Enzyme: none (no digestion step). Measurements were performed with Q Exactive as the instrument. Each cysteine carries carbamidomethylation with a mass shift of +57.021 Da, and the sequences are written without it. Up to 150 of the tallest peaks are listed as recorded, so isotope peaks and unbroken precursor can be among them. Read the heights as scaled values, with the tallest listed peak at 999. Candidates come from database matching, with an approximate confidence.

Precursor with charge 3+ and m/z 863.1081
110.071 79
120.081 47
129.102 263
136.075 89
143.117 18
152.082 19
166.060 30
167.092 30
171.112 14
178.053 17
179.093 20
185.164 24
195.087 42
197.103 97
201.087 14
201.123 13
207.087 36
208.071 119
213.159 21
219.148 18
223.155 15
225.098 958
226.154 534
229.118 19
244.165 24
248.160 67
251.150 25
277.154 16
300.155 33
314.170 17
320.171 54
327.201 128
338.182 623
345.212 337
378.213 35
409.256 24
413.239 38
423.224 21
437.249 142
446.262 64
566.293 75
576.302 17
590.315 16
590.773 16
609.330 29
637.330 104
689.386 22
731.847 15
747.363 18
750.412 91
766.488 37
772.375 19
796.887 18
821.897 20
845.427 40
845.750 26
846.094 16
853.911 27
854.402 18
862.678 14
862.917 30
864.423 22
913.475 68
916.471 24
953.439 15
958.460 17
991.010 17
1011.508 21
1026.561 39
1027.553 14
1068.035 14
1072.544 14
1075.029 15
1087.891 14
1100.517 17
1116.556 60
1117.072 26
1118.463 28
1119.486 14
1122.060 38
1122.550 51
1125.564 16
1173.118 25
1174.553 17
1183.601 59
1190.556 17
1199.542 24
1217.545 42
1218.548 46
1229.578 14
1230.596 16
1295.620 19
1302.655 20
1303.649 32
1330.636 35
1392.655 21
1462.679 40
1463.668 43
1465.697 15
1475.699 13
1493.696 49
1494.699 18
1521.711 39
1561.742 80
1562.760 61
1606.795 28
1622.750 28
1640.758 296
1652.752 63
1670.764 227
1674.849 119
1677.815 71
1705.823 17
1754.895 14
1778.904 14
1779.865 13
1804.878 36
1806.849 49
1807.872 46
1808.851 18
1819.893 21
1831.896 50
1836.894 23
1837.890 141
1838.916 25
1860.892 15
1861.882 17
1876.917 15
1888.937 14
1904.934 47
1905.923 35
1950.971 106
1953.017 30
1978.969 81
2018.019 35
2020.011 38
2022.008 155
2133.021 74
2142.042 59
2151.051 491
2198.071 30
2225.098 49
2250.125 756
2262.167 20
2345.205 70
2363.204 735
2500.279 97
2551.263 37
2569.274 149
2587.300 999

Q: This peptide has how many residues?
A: Number of residues: 22.

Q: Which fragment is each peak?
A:
| m/z | ion |
|---|---|
| 248.160 | y2 |
| 345.212 | y3 |
| 446.262 | y4 |
| 1302.655 | y11 |
| 1462.679 | y12 |
| 731.847 | y12++ |
| 1561.742 | y13 |
| 1837.890 | y15 |
| 1950.971 | y16 |
| 2022.008 | y17 |
| 1011.508 | y17++ |
| 2151.051 | y18 |
| 2250.125 | y19 |
| 1125.564 | y19++ |
| 2363.204 | y20 |
| 2500.279 | y21 |
| 225.098 | b2 |
| 338.182 | b3 |
| 437.249 | b4 |
| 566.293 | b5 |
| 637.330 | b6 |
| 750.412 | b7 |
| 913.475 | b8 |
| 1026.561 | b9 |
| 1831.896 | b16 |
| 1978.969 | b17 |
| 2142.042 | b18 |
| 327.201 | y3-H2O |
| 772.375 | y13-H2O++ |
| 1819.893 | y15-H2O |
| 1116.556 | y19-H2O++ |
| 2345.205 | y20-H2O |
| 207.087 | b2-H2O |
| 320.171 | b3-H2O |
| 2225.098 | b19-H2O |
| 197.103 | a2 |
| 409.256 | a4 |
| 609.330 | a6 |
| 2587.300 | prec |
| 185.164 | int(LV-CO) |
| 201.087 | int(EA) |
| 201.123 | int(VE-CO) |
| 213.159 | int(LV) |
| 223.155 | int(HL-CO) |
| 226.154 | int(PK) |
| 229.118 | int(VE) |
| 251.150 | int(HL) |
| 277.154 | int(LY) |
| 300.155 | int(VEA) |
| 314.170 | int(EAL) |
| 413.239 | int(LVEA) |
| 110.071 | H immonium |
| 120.081 | F immonium |
| 136.075 | Y immonium |

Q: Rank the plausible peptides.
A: SHLVEALYLVCGERGFFYTPKT
Reliability: high

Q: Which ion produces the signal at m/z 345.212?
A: The peak at m/z 345.212 is y3: the last 3 residues (PKT), charge 1+.

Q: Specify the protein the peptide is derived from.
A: Insulin, isoform 2 (INS-IGF2, F8WCM5, Homo sapiens), residues 33 to 54; number of other genes with the same peptide: 1.

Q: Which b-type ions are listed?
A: b2, b3, b4, b5, b6, b7, b8, b9, b16, b17 and b18.

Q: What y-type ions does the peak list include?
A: y2, y3, y4, y11, y12, y13, y15, y16, y17, y18, y19, y20 and y21.